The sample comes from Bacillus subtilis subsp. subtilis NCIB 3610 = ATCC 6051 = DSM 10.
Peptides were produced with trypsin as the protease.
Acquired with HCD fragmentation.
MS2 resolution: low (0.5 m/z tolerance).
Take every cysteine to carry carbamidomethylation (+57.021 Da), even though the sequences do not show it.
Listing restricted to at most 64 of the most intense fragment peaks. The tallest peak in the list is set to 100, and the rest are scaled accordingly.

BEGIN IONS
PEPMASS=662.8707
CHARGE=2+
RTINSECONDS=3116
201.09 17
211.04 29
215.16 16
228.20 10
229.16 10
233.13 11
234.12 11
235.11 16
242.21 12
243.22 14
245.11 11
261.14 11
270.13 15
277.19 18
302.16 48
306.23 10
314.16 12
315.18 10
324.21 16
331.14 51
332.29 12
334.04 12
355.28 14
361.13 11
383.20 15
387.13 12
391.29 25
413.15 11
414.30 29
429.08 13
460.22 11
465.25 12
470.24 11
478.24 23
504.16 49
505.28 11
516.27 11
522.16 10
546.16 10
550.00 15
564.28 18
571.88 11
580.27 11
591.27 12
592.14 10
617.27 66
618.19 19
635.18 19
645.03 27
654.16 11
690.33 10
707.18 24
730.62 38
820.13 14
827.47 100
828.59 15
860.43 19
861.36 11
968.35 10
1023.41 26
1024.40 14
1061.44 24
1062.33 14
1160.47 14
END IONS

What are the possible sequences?
[Acetyl]-MKYGIVLFPSK
How sure: 98%

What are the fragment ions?
b2 at 302.16, y3-NH3 at 314.16, y3 at 331.14, y4-H2O at 460.22, b3 at 465.25, y4 at 478.24, b4-H2O at 504.16, b4 at 522.16, y5 at 591.27, b5-H2O at 617.27, b5 at 635.18, y6 at 690.33, y8 at 860.43, y8 isotope at 861.36, y9 at 1023.41, y9 isotope at 1024.40, b10-H2O at 1160.47

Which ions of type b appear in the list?
b2, b3, b4 and b5.

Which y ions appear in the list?
y3, y4, y5, y6, y8 and y9.

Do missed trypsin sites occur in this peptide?
1; cleavage was missed after K2.